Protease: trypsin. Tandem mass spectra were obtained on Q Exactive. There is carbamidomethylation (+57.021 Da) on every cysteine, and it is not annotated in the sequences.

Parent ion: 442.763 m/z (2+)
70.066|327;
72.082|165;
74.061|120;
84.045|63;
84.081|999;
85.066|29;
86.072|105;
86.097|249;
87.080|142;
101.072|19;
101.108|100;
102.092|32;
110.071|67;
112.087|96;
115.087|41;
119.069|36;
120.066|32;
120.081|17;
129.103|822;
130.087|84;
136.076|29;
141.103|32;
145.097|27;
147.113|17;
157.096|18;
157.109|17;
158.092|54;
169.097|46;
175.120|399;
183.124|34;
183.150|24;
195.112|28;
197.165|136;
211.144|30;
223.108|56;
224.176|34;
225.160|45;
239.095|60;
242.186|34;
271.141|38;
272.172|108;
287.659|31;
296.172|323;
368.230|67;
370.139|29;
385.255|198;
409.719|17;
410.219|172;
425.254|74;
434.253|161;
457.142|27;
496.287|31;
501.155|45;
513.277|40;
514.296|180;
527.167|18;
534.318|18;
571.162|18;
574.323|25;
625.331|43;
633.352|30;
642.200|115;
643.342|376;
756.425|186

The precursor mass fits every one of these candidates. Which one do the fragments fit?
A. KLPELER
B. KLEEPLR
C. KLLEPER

B, sequence KLEEPLR.

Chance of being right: 99%
What each peak is: 175.120 y(1), 385.255 y(3), 514.296 y(4), 643.342 y(5), 756.425 y(6), 242.186 b(2), 157.109 y(1)-H2O, 158.092 y(1)-NH3, 368.230 y(3)-NH3, 496.287 y(4)-H2O, 625.331 y(5)-H2O, 224.176 b(2)-H2O, 225.160 b(2)-NH3, 101.108 a(1), 434.253 p-NH3++, 70.066 immonium P, 84.045 immonium E-H2O, 84.081 immonium K-NH3, 86.097 immonium L/I, 112.087 immonium R-NH3